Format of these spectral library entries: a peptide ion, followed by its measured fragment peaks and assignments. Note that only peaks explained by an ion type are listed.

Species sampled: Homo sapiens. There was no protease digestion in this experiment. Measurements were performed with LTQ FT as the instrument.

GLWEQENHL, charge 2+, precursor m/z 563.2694
132.102 14 y1
143.118 26 a2
159.091 64 W immonium
512.245 10 y4
623.277 15 y5-NH3
640.307 25 y5
751.336 15 y6-H2O
769.349 58 y6
938.398 58 y7-NH3
955.423 100 y7
Probability: 0.99